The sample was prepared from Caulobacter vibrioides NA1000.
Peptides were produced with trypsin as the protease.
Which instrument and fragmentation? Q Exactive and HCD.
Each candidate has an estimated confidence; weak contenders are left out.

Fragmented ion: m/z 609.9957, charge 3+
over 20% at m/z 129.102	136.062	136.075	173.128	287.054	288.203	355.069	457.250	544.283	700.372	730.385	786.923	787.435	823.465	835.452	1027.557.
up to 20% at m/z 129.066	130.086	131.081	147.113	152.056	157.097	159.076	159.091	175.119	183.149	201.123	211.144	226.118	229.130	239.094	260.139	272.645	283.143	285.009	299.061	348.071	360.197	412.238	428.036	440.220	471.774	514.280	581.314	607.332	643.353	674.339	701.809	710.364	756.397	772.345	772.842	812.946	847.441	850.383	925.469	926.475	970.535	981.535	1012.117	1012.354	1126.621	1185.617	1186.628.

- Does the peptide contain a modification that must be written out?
  No reportable modification.

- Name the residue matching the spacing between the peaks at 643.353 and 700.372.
  The match is glycine (G): gap 57.019, residue mass 57.021.

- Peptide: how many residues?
  Peptide length = 17 residues.

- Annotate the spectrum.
  131.08: a(2), 159.08: b(2), 175.12: y(1), 229.13: y(4)^2, 272.65: y(5)^2, 360.20: y(3), 440.22: y(4)-17, 457.25: y(4), 544.28: y(5), 643.35: y(6), 700.37: y(7), 730.39: y(13)^2, 786.92: y(14)^2, 835.45: y(15)^2, 847.44: y(8), 981.54: b(9), 1185.62: b(11), 1186.63: b(11) iso1

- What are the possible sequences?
  * ASPLIRVEDFGVSPQGR: 0.99

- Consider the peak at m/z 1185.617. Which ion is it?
  The identity of the m/z 1185.617 peak is b(11): the first 11 residues (ASPLIRVEDFG), charge 1+.

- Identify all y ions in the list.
  y1, y3, y4, y5, y6, y7, y8, y13, y14 and y15.

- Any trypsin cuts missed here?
  1 missed, following R6.